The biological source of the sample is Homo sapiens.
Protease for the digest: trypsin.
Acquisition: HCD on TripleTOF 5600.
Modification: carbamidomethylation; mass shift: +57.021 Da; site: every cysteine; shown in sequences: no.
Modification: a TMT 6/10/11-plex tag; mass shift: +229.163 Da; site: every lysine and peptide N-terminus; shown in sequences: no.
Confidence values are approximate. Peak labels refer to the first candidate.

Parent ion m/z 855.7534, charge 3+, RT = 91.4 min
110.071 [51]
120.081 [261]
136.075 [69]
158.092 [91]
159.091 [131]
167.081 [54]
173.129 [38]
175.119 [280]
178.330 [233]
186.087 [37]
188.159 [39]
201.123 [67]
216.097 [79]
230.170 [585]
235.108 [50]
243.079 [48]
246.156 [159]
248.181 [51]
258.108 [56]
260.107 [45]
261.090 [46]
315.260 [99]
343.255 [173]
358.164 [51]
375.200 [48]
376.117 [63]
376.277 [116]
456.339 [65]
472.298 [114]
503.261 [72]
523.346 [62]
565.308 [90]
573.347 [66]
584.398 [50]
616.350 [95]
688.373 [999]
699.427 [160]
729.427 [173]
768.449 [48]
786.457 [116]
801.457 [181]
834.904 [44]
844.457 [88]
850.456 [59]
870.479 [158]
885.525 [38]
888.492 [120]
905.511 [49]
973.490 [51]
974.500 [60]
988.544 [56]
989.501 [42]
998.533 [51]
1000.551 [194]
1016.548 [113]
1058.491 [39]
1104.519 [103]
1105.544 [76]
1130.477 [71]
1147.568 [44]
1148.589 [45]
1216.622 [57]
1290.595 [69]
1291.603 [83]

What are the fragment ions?
158.092,y1-17
173.129,internal IS-28
175.119,y1
186.087,internal QG
201.123,internal IS
216.097,internal SQ
230.170,tag ion
243.079,internal EM-18
246.156,y2
258.108,internal QE
260.107,internal QM
261.090,internal EM
315.260,a1
343.255,b1
358.164,internal EDI
375.200,y3
376.117,internal MED
472.298,b2
503.261,y4
573.347,b3
616.350,y5
688.373,b4
729.427,y6
801.457,b5
844.457,y7
870.479,b6-18
888.492,b6
973.490,y8
974.500,y8 M+1
998.533,b7-18
1016.548,b7
1290.595,y11
1291.603,y11 M+1

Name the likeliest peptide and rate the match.
LETDISQMQGEMEDILQEAR - high, 99%

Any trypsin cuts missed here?
Missed sites: 0.

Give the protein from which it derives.
Myosin-2 (MYH2, Q9UKX2), residues 1736 to 1755.